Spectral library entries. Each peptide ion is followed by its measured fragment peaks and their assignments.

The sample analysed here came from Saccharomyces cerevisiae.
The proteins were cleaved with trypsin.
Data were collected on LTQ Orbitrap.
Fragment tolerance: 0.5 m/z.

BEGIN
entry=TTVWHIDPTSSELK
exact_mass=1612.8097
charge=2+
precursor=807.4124
303.35 (4.3)
324.30 (5.5)
427.14 (3.7)
432.45 (4.6)
455.21 (3.8)
488.38 (4.5) <b4>
509.36 (4.4)
530.39 (3.5)
552.41 (6.8)
563.46 (7.2) <y5>
564.12 (19.3) <y10^2>
569.37 (15.8)
570.41 (4.1)
579.82 (4.3)
580.49 (4.6)
597.44 (7.3) <a5>
607.43 (8.9) <b5-H2O>
625.36 (19.9) <b5>
648.47 (4.5)
652.69 (5.3)
657.09 (44.2) <y11^2>
660.36 (3.5)
661.66 (26.4)
684.45 (6.2)
688.98 (3.4)
697.17 (21.3)
702.54 (5.1)
706.64 (18.3) <y12^2>
720.52 (10.4) <b6-H2O>
738.44 (37.9) <b6>
739.48 (3.6) <b6+i>
743.44 (5.6) <y7-H2O>
761.55 (100.0) <y7>
762.50 (13.6) <y7+i>
776.62 (31.4)
780.37 (3.7)
781.32 (5.8)
785.28 (10.2)
788.77 (9.0)
789.82 (43.6)
797.91 (17.8)
798.54 (57.4) <p-H2O^2>
799.30 (18.8)
853.45 (53.5) <b7>
854.54 (6.9) <b7+i>
876.50 (64.9) <y8>
877.52 (8.2) <y8+i>
945.52 (16.3)
946.57 (8.1)
989.55 (58.0) <y9>
990.61 (7.9) <y9+i>
1042.48 (5.5)
1059.57 (41.2)
1060.58 (21.4)
1126.59 (56.0) <y10>
1127.71 (9.0) <y10+i>
1158.60 (17.2)
1159.54 (10.5)
1310.64 (5.5)
1311.68 (4.6)
1312.76 (10.8) <y11>
1336.67 (3.3) <b12-H2O>
1354.66 (15.6) <b12>
1467.84 (9.2) <b13>
END
Confidence: 0.99

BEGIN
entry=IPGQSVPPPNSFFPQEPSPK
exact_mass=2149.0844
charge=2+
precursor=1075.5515
410.40 (2.0)
428.39 (1.6)
451.17 (2.5)
469.31 (3.0)
547.27 (1.9)
554.29 (2.1) <a6>
564.31 (5.6) <b6-H2O>
565.28 (2.9)
582.27 (8.1) <b6>
583.25 (1.5) <b6+i>
736.48 (2.3) <y13^2>
776.23 (1.9)
782.47 (8.2) <y7>
783.48 (1.7) <y7+i>
785.07 (28.1) <y14^2>
802.73 (1.6)
929.56 (2.7) <y8>
970.73 (1.7)
1045.57 (1.2)
1057.61 (5.8) <b11-NH3>
1058.46 (1.5)
1059.13 (1.9)
1060.22 (1.2)
1141.53 (2.2)
1163.47 (1.2)
1351.59 (1.3)
1368.56 (3.7) <b13>
1369.75 (1.4) <b13+i>
1374.65 (2.9) <y12>
1375.62 (1.2) <y12+i>
1471.67 (4.8) <y13>
1472.64 (1.7) <y13+i>
1550.70 (2.2) <y14-H2O>
1551.70 (2.2)
1568.66 (100.0) <y14>
1569.69 (47.5) <y14+i>
1667.62 (1.5)
1722.71 (1.7)
1723.83 (2.2)
1754.98 (1.2)
END
Confidence: 0.99